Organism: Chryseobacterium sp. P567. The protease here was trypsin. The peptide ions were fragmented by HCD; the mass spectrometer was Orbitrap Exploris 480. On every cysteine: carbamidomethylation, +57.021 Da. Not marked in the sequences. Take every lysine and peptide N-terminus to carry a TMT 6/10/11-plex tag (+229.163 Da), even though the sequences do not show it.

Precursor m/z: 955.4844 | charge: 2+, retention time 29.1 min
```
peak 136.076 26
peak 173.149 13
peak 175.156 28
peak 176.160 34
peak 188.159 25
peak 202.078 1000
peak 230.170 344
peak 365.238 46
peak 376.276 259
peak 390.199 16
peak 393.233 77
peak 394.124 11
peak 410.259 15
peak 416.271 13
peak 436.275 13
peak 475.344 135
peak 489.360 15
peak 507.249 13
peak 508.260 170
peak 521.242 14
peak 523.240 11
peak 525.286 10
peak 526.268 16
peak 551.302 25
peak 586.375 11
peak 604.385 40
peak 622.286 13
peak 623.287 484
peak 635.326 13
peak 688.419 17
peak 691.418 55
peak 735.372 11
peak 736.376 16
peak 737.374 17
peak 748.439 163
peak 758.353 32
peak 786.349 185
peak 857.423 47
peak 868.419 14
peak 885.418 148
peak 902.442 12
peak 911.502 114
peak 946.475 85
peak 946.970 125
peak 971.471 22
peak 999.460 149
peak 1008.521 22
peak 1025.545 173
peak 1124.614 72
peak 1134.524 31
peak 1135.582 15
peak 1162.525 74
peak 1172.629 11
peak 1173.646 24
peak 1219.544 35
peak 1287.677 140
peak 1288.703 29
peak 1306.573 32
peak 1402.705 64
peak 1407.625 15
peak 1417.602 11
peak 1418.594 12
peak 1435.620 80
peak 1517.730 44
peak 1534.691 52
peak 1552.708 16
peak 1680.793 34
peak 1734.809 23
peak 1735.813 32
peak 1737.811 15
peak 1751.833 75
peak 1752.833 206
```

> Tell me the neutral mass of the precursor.
Applying (m/z − 1.00728) × 2 yields 1908.954 Da.

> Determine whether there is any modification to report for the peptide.
Negative.

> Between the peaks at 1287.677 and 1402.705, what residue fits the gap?
The residue matching the gap of 115.028 is aspartate (D), residue mass 115.027.

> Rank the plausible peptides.
YDDYVNYGSEVK
How sure: 99%

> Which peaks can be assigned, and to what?
imm. Y 136.076 | tag ion 230.170 | a1 365.238 | y1 376.276 | b1 393.233 | DDY internal 394.124 | y2 475.344 | b2 508.260 | y3-H2O 586.375 | y3 604.385 | b3 623.287 | y4 691.418 | y5 748.439 | a4 758.353 | b4 786.349 | a5 857.423 | b5 885.418 | y6 911.502 | p-H2O(2+) 946.475 | p-NH3(2+) 946.970 | a6 971.471 | b6 999.460 | y7-NH3 1008.521 | y7 1025.545 | y8 1124.614 | a7 1134.524 | b7 1162.525 | b8 1219.544 | y9 1287.677 | b9 1306.573 | y10 1402.705 | a10 1407.625 | b10-H2O 1417.602 | b10-NH3 1418.594 | b10 1435.620 | y11 1517.730 | b11 1534.691

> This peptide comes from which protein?
Ribosome-binding ATPase YchF (ychF, A0A1N7JPD5, Chryseobacterium gambrini), residues 324 to 335.

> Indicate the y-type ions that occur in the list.
y1, y2, y3, y4, y5, y6, y7, y8, y9, y10 and y11.

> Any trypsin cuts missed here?
None were missed.